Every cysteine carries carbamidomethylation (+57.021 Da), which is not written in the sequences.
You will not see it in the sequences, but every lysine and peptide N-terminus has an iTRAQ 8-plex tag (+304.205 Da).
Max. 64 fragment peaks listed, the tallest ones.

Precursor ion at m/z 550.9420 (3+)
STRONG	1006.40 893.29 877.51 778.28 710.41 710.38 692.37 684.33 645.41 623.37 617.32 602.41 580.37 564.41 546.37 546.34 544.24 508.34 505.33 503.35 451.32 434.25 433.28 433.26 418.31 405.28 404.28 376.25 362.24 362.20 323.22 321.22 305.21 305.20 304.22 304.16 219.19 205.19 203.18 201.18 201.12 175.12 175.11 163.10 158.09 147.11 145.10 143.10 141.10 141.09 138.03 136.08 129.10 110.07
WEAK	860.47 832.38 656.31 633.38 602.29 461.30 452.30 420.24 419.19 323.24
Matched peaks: 175.12 (y1 +R) | 304.16 (y2 +E) | 419.19 (y3 +D) | 778.28 (y6 +EDD) | 1006.40 (y8 +LD) | 433.28 (b1 +Q) | 546.37 (b2 +L) | 158.09 (y1-NH3) | 544.24 (y9-H2O++) | 405.28 (a1)
Assignment: QLVLDEDDDER (0.90)
Calculated monoisotopic mass: 1649.8051 Da; Cleavages seen: 7 of 10; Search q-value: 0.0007; Order taken from the database: L4-D5, E6-D8

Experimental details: The origin of the sample is Arachis hypogaea. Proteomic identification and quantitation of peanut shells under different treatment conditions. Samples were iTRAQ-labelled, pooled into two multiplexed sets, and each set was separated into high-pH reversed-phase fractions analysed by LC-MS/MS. Recorded for this sample: run type: fraction series; material: shell; extract: high-pH reversed-phase peptide fraction; itraq channels: mixed treatment conditions. Protease used: trypsin. Analysis was carried out on TripleTOF 5600.